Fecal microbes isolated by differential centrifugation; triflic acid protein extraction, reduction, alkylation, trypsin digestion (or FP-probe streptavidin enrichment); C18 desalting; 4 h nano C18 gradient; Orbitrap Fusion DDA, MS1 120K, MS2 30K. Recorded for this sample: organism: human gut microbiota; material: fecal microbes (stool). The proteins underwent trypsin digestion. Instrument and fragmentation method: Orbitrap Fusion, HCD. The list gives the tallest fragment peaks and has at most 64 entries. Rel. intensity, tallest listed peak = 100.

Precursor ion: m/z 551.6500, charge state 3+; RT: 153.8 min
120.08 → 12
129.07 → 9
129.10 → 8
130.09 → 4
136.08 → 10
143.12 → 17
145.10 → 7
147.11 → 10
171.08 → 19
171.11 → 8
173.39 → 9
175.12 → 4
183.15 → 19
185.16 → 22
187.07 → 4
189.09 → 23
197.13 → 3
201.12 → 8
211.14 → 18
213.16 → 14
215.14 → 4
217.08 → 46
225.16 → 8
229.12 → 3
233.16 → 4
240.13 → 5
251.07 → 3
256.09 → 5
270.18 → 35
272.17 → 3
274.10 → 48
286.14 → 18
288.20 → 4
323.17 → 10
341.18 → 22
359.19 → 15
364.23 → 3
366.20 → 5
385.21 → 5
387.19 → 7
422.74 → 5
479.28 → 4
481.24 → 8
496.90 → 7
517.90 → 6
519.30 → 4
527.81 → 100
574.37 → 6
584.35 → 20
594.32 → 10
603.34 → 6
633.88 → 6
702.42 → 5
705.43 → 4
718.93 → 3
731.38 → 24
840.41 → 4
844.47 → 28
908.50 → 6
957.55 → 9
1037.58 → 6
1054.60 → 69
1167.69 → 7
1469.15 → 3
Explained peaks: y1 = 147.11; y4 = 481.24; y5 = 594.32; y6 = 731.38; y6(2+) = 366.20; y7 = 844.47; y7(2+) = 422.74; y8 = 957.55; y8(2+) = 479.28; y9 = 1054.60; y9(2+) = 527.81; y10 = 1167.69; y10(2+) = 584.35; y11(2+) = 633.88; y13(2+) = 718.93; b2 = 217.08; b3 = 274.10; b4 = 387.19; y1-H2O = 129.10; y1-NH3 = 130.09; y9-NH3 = 1037.58; b3-H2O = 256.09; a2 = 189.09; a4 = 359.19; int. GI-CO = 143.12; int. GI = 171.11; int. LP-CO = 183.15; int. IV-CO = 185.16; int. LP = 211.14; int. IV = 213.16; int. GIV = 270.18; int. DGI = 286.14; int. ILH = 364.23; int. DGIV = 385.21; int. PILHL = 574.37; imm Y = 136.08
Sequence: TDGIVLPILHLNGYK
Confidence: 0.99
PTMs: none | Chemical formula: C77H125N19O21 | Precursor mass error: -0.9 ppm | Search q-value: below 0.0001 | Neutral mass: 1651.928 Da